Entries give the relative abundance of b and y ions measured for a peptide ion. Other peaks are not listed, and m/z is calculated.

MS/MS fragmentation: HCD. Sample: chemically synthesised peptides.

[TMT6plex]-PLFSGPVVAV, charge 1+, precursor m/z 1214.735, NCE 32
288.192 2 y3
327.223 3 b1
440.307 79 b2
484.313 4 y5
587.375 100 b3
674.407 79 b4
731.429 66 b5
828.482 11 b6
927.550 77 b7
1026.619 78 b8
1097.656 37 b9

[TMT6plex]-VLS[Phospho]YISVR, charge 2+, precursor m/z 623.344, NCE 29
175.119 100 y1
274.187 24 y2
329.239 52 b1
361.219 84 y3
442.323 25 b2
474.303 16 y4
609.321 3 b3
637.367 77 y5
804.365 6 y6
885.468 22 b5
972.500 2 b6
1071.569 4 b7

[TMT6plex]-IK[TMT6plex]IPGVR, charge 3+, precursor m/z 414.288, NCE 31
175.119 62 y1
214.634 4 y4++
271.176 1 y5++
331.209 2 y3
343.254 10 b1
350.760 30 b2++
407.302 57 b3++
428.262 31 y4
449.805 20 y6++
484.339 100 b5++
533.873 51 b6++
541.346 9 y5
700.512 1 b2
967.670 1 b5

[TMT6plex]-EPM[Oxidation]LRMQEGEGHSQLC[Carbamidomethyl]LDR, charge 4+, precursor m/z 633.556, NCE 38
175.119 82 y1
290.146 10 y2
359.213 38 b1
403.230 20 y3
456.266 7 b2
502.267 8 b6++
514.751 12 y8++
543.261 18 y9++
547.596 17 b12+++
563.261 75 y4
576.606 18 b13+++
619.292 13 b14+++
630.818 10 b8++
656.987 7 b15+++
659.328 12 b9++
676.345 88 y5
700.815 7 y12++
723.850 37 b10++
752.360 83 b11++
804.403 53 y6
820.890 8 b12++
864.406 5 b13++
891.435 100 y7
1085.516 5 y9

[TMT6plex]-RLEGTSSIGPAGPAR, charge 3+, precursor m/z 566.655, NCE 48
172.108 3 y3++
175.119 75 y1
193.639 20 b1++
246.156 5 y2
250.181 2 b2++
284.664 17 y6++
314.703 23 b3++
343.209 25 y3
386.271 21 b1
393.737 12 b5++
400.230 76 y4
437.253 25 b6++
471.267 97 y5
480.769 35 b7++
499.355 4 b2
537.311 9 b8++
565.822 33 b9++
568.320 48 y6
614.348 4 b10++
625.342 100 y7
628.398 13 b3
649.867 3 b11++
685.419 4 b4
738.426 11 y8
762.423 2 b14++
786.467 4 b5
825.458 9 y9
873.499 6 b6
912.490 7 y10
960.531 12 b7
1013.537 2 y11
1070.559 3 y12
1130.637 6 b9

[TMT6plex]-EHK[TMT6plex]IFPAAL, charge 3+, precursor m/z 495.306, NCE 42
132.102 17 y1
203.139 8 y2
248.639 20 b2++
359.213 11 b1
371.229 2 y4
427.268 100 b3++
483.810 45 b4++
496.272 5 b2
557.345 34 b5++
605.871 4 b6++
641.390 4 b7++

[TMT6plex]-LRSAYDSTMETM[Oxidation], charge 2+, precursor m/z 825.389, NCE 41
166.053 69 y1
267.101 36 y2
343.254 12 b1
468.261 94 b6++
499.355 6 b2
511.777 28 b7++
562.301 43 b8++
627.821 13 b9++
692.342 16 b10++
820.488 8 b5
935.515 100 b6
1022.547 15 b7
1123.594 29 b8
1254.635 10 b9

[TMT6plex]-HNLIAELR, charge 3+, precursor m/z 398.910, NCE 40
175.119 43 y1
184.118 22 b1++
241.140 85 b2++
288.203 76 y2
297.682 7 b3++
367.229 100 b1
417.246 10 y3
481.272 84 b2
488.283 64 y4
594.356 15 b3
601.367 24 y5
714.451 2 y6

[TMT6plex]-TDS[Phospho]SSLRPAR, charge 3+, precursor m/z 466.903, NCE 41
172.108 8 y3++
175.119 86 y1
246.156 10 y2
250.159 2 y4++
306.701 7 y5++
331.218 17 b1
343.209 100 y3
350.217 5 y6++
393.733 9 y7++
446.245 27 b2
786.458 6 y7

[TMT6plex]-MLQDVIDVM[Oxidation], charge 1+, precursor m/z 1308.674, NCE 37
166.053 1 y1
361.211 25 b1
474.295 18 b2
602.353 13 b3
717.380 100 b4
816.449 28 b5
929.533 10 b6
1044.560 32 b7
1143.628 2 b8

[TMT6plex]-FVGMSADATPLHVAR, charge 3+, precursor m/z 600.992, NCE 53
175.119 34 y1
241.645 14 y4++
246.156 17 y2
298.187 1 y5++
345.224 22 y3
377.239 84 b1
476.307 46 b2
482.283 23 y4
533.328 100 b3
595.367 9 y5
664.369 29 b4
692.420 17 y6
751.401 12 b5
793.468 1 y7
822.438 3 b6
864.505 1 y8
937.465 10 b7

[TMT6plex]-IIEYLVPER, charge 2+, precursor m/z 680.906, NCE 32
175.119 100 y1
304.162 2 y2
343.254 71 b1
401.214 38 y3
456.338 24 b2
500.283 9 y4
585.381 37 b3
613.367 7 y5
748.444 30 b4
776.430 24 y6
861.528 41 b5
905.473 14 y7
960.597 34 b6
1018.557 27 y8
1186.692 9 b8

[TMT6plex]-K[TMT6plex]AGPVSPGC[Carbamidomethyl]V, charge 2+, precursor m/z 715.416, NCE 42
118.086 4 y1
278.117 87 y2
335.138 25 y3
432.191 67 y4
456.308 99 b5++
499.824 72 b6++
519.223 11 y5
548.350 3 b7++
576.861 14 b8++
587.428 100 b1
658.465 44 b2
715.487 68 b3
812.539 12 b4
911.608 33 b5
998.640 24 b6
1152.714 3 b8

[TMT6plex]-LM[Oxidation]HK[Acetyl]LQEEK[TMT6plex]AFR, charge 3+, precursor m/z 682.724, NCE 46
175.119 85 y1
322.187 17 y2
343.254 100 b1
375.745 9 y4++
393.224 23 y3
399.231 5 b4++
440.266 8 y5++
490.290 11 b2
568.817 5 y7++
625.359 6 y8++
627.349 5 b3
750.482 11 y4
778.941 5 y10++
879.525 10 y5
1008.568 7 y6
1136.626 9 y7
1249.710 14 y8
1419.816 9 y9